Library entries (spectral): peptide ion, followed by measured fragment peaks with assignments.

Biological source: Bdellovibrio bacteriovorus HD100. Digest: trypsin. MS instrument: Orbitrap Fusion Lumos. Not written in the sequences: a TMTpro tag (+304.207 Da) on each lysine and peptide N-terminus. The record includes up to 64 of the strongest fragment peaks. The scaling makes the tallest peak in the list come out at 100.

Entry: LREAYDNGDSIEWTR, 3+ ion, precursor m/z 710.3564
175.119 25 y1
226.815 24
226.831 11
259.139 10 y2-NH3
276.166 8 y2
287.703 7 b2(2+)
288.133 4 int. WT
305.214 6 intact tag
323.224 5
338.227 5
343.711 6 b3-NH3(2+)
418.298 4 b1
428.190 5
445.219 10 y3-NH3
455.277 4
462.245 38 y3
477.787 5
478.279 5
490.796 6
526.285 4
526.787 66 b6(2+)
557.372 7 b2-NH3
583.808 7 b7(2+)
591.287 15 y4
669.833 51 b9(2+)
686.415 24 b3-NH3
688.739 11
695.348 4
695.678 6
699.351 4
704.352 27 prec-H2O(3+)
713.348 31 b10(2+)
757.451 22 b4-NH3
769.893 12 b11(2+)
791.404 70 y6
820.412 4
834.412 40 b12(2+)
891.432 15
895.440 6
897.448 8
963.451 21 y8
975.951 22
984.462 100
986.468 64
987.471 83
1000.466 8
1001.468 11
1052.574 5 b6
1060.473 9 y9-NH3
1077.495 67 y9
1175.493 5 y10-NH3
1177.520 11
1181.539 5
1183.537 4
1184.549 4
1192.517 19 y10
1355.591 7 y11
1425.683 4 b10
1426.618 11 y12
1506.672 4
1507.673 4
1511.675 4
1513.704 5
1555.667 8 y13
Confidence in the match: almost certain